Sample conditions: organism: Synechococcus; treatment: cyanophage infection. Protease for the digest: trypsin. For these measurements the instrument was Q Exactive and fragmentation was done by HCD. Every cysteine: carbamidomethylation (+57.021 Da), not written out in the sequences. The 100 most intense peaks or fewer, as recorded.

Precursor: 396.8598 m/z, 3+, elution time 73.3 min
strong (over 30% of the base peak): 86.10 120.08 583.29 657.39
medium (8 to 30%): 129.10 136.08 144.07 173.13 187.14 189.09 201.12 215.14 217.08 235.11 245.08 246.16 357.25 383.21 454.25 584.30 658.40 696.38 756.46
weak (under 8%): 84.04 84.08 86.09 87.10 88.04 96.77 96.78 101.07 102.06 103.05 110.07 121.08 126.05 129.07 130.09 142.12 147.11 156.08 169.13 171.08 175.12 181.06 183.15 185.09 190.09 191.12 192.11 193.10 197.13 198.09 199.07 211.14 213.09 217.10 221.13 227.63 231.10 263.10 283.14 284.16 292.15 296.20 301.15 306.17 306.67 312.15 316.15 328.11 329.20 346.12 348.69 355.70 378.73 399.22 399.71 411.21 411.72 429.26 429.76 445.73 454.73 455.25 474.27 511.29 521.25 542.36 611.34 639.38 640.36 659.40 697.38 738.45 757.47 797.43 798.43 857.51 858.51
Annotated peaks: none
Ranking: none found
Observed mass: 1187.558 Da